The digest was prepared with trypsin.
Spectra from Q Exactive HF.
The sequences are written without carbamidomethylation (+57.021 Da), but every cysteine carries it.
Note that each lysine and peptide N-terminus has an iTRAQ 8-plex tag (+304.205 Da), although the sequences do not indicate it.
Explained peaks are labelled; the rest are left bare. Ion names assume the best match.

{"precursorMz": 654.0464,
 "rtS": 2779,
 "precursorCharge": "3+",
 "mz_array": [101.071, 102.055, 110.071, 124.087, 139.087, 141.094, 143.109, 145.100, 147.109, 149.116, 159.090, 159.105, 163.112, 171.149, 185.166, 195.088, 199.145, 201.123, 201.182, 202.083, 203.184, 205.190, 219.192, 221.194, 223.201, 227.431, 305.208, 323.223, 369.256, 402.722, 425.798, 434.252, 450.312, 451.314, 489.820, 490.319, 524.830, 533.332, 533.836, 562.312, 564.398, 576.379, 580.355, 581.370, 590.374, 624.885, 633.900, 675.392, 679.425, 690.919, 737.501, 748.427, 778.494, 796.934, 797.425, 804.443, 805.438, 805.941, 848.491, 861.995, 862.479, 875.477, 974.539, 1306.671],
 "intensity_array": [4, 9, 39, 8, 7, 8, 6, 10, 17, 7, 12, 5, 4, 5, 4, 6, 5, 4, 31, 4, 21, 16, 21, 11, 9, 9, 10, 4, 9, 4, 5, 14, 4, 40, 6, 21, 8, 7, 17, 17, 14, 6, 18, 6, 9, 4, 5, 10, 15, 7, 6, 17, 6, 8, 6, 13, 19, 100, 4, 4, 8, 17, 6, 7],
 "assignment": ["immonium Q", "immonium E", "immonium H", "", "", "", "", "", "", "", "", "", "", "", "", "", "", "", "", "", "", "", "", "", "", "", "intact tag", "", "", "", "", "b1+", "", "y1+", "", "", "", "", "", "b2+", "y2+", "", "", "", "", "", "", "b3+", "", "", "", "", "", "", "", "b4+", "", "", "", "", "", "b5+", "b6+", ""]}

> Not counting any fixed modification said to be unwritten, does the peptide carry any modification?
Negative.

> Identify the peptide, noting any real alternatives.
EQLEAVLDGHLK (confidence 99%)

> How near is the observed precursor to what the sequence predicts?
The mass error is -3.9 ppm, as the calculated m/z is 654.0490.